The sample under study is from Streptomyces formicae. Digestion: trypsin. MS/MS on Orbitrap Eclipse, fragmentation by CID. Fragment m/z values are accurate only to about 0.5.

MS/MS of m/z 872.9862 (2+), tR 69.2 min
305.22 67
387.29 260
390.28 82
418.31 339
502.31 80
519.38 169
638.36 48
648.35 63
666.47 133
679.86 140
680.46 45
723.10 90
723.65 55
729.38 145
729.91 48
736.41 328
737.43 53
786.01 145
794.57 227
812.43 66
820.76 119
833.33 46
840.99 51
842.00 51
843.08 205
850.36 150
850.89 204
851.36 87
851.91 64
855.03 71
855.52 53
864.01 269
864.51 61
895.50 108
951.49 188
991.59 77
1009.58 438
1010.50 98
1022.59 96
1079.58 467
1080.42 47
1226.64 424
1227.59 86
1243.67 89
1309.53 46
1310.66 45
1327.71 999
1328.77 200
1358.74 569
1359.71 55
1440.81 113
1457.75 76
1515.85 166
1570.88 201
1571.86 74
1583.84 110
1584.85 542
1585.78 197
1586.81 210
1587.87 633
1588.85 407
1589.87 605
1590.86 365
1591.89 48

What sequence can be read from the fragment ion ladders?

The neutral mass of the precursor (m/z 872.9862, 2+) is 1743.958 Da.

From a start of water plus a proton (19.018), the y ions read from the C-terminal end:
y? 387.29: +368.27 = a gap (residues unknown)
y? 502.31: +115.02 = D
y? 736.41: +234.10 = maybe A + Y, or F + S, or H + P, or M(+15.99) + S; order not shown
y? 850.36: +113.95 = N
y? 951.49: +101.13 = T
y? 1022.59: +71.10 = A
y? 1079.58: +56.99 = G
y? 1226.64: +147.06 = F
y? 1327.71: +101.07 = T
The last y ion falls 417.26 short of MH+, which corresponds to L/I with the terminal +304.21

b series, reading in from the N-terminus, initial value a proton (1.007):
b1 418.31: +417.30 = L/I with the terminal +304.21
b2 519.38: +101.07 = T
b3 666.47: +147.09 = F
b4 723.65: +57.18 = G
b5 794.57: +70.92 = A
b6 895.50: +100.93 = T
b7 1009.58: +114.08 = N
b9 1243.67: +234.09 = maybe A + Y, or F + S, or H + P, or M(+15.99) + S; order not shown
b10 1358.74: +115.07 = D
b11 1457.75: +99.01 = V
b12 1570.88: +113.13 = L/I
The last b ion falls 156.07 short of MH+ minus water, which corresponds to R

Combined: [+304.2071]-LTFGATN<gap 234.09>DVLR. These steps give only the mass of each gap. L stands for leucine or isoleucine, which have the same mass.

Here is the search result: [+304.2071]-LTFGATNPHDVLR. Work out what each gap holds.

- PH: calculated 234.112, observed 234.09
Calculated mass 1743.959 Da; observed 1743.958 Da.

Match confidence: 99%
Interpreted peaks: y12 at 1327.71 | b10 at 1358.74 | y10 at 1079.58 | b7 at 1009.58 | y11 at 1226.64 | b1 at 418.31 | y6 at 736.41 | prec-H2O++ at 864.01 | y3 at 387.29 | b5 at 794.57 | b12 at 1570.88 | y12 13C at 1328.77 | y8 at 951.49 | b2 at 519.38 | y7 at 850.36 | b11++ at 729.38 | b12++ at 786.01 | b10++ at 679.86 | b3 at 666.47 | b11-NH3 at 1440.81 | b6 at 895.50 | b7 13C at 1010.50 | y9 at 1022.59 | b9 at 1243.67 | y11 13C at 1227.59 | a1 at 390.28 | y4 at 502.31 | b7-H2O at 991.59 | b11 at 1457.75 | b12 13C at 1571.86 | b3-H2O at 648.35 | b10 13C at 1359.71 | b4 at 723.65 | y6 13C at 737.43 | a3 at 638.36 | y10 13C at 1080.42